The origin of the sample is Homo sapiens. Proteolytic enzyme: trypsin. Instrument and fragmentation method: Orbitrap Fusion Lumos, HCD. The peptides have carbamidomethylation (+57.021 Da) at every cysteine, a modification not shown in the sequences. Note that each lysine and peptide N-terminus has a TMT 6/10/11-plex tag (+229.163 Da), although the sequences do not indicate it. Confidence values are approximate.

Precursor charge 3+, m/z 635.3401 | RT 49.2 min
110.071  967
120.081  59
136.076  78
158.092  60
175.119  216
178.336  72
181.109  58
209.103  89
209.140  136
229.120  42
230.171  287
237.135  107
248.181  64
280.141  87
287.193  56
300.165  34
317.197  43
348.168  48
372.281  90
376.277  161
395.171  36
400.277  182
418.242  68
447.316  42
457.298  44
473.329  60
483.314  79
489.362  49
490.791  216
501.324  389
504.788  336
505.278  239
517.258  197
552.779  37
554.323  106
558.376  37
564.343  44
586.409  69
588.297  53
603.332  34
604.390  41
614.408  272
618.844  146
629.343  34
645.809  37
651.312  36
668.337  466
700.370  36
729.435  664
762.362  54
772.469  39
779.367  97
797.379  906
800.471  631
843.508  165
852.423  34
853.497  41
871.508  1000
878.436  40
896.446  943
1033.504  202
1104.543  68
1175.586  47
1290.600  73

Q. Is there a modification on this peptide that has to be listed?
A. Yes. Present: deamidation on N5.

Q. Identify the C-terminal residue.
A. Arginine, symbol R.

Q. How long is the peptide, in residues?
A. Number of residues: 16.

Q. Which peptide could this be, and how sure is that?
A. GITIN[Deamidated]AAHVEYSTAAR 99%

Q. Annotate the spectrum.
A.
| m/z | ion |
|---|---|
| 110.07 | immonium H |
| 136.08 | immonium Y |
| 158.09 | y(1)-NH3 |
| 175.12 | y(1) |
| 181.11 | int AH-CO |
| 209.10 | int AH |
| 209.14 | int HV-CO |
| 229.12 | int IN[Deamidated] |
| 230.17 | tag ion |
| 237.14 | int HV |
| 280.14 | int AAH |
| 287.19 | b(1) |
| 300.17 | y(3)-NH3 |
| 317.20 | y(3) |
| 372.28 | a(2) |
| 395.17 | int N[Deamidated]AAH |
| 400.28 | b(2) |
| 418.24 | y(4) |
| 473.33 | a(3) |
| 483.31 | b(3)-H2O |
| 501.32 | b(3) |
| 504.79 | b(8)^2 |
| 505.28 | y(5) |
| 517.26 | y(9)^2 |
| 552.78 | y(10)^2 |
| 554.32 | b(9)^2 |
| 586.41 | a(4) |
| 588.30 | y(11)^2 |
| 614.41 | b(4) |
| 618.84 | b(10)^2 |
| 629.34 | parent-H2O^3 |
| 645.81 | y(12)^2 |
| 651.31 | y(6)-NH3 |
| 668.34 | y(6) |
| 700.37 | b(11)^2 |
| 729.44 | b(5) |
| 779.37 | y(7)-H2O |
| 797.38 | y(7) |
| 800.47 | b(6) |
| 853.50 | b(7)-H2O |
| 871.51 | b(7) |
| 878.44 | y(8)-H2O |
| 896.45 | y(8) |
| 1033.50 | y(9) |
| 1104.54 | y(10) |
| 1175.59 | y(11) |
| 1290.60 | y(12) |

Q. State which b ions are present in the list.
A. b1, b2, b3, b4, b5, b6, b7, b8, b9, b10 and b11.